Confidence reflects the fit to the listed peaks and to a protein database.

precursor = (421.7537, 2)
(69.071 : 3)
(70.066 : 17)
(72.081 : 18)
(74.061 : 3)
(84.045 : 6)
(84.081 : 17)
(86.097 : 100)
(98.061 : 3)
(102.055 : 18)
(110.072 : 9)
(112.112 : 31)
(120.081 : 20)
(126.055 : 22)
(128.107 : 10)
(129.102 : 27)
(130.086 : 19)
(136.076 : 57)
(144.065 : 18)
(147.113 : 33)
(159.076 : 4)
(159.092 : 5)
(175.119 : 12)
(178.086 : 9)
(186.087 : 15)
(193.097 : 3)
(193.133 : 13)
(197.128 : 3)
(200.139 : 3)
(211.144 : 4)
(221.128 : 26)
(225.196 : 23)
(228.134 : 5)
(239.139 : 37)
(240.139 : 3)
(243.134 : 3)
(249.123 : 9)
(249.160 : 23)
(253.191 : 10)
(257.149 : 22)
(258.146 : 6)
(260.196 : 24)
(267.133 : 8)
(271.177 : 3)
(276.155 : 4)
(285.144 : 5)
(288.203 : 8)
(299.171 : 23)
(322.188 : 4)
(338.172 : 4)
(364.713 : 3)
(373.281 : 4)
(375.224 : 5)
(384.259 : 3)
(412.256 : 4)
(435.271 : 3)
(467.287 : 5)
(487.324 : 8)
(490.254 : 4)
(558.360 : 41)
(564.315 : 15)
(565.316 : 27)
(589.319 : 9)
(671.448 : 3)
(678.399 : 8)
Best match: (ac)-ELANILK
Estimated confidence: medium
Next best: n/a
Measured neutral mass: 841.493 Da
Fragment assignments:
m/z 147.113: y1 +K
m/z 260.196: y2 +L
m/z 373.281: y3 +I
m/z 487.324: y4 +N
m/z 558.360: y5 +A
m/z 671.448: y6 +L
m/z 285.144: b2 +(ac)-EL
m/z 129.102: y1-H2O
m/z 130.086: y1-NH3
m/z 267.133: b2-H2O
m/z 338.172: b3-H2O
m/z 144.065: a1
m/z 257.149: a2
m/z 299.171: int LAN
m/z 412.256: int LANI
m/z 84.045: immonium E-H2O
m/z 84.081: immonium K-NH3
m/z 86.097: immonium L/I
m/z 102.055: immonium E

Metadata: The material is from Homo sapiens. The proteins were cleaved with trypsin. Instrument and fragmentation method: Q Exactive Plus, HCD.